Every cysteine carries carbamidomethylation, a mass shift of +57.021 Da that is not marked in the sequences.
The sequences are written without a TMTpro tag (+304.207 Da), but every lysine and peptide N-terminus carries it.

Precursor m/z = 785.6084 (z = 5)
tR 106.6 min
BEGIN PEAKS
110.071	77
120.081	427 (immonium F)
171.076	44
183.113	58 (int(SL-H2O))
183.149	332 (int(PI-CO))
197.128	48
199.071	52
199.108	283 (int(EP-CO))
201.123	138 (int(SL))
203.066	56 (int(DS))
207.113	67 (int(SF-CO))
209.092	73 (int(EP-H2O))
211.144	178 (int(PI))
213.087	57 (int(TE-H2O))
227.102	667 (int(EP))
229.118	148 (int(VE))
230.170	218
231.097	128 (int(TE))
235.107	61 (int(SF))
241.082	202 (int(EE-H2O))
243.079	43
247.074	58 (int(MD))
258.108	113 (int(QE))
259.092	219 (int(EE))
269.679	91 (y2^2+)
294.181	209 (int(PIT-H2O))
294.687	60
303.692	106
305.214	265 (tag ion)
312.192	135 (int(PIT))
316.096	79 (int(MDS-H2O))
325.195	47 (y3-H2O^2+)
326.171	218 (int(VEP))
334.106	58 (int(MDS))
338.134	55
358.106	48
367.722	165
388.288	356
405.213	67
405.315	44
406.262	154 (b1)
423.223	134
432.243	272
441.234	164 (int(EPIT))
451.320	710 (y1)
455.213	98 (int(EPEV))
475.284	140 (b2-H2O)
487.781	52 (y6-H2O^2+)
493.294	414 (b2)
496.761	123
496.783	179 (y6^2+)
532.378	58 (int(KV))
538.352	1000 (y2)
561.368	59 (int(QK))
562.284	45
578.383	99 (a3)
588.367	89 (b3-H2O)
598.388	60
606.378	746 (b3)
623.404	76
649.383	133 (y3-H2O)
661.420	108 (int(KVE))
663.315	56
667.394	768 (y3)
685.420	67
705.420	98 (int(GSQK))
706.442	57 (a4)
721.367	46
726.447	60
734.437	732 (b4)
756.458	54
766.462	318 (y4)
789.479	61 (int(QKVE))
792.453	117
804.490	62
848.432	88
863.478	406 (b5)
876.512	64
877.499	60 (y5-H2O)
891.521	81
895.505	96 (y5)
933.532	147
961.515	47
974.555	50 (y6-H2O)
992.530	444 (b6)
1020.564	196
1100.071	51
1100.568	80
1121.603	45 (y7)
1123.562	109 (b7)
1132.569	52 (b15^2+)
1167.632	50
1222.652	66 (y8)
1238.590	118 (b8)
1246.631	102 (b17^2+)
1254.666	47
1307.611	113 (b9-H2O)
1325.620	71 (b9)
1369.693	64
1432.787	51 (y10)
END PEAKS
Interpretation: TSLQEEMDSFSGSQKVEPITEPEVESK 0.99
Formula: C151[13C]21H278N34[15N]6O60S
Error: -3.1 ppm
Matched intensity: 78%
Bond coverage: 19 of 26
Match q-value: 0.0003
From protein: Titin (TTN, Q8WZ42)
Position in protein: 4184-4210
Measured neutral mass: 3923.006 Da

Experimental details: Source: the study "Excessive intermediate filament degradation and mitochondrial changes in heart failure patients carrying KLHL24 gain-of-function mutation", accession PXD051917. Sample: Homo sapiens. Digestion: trypsin. Fragmentation by HCD; spectra measured on Orbitrap Exploris 480.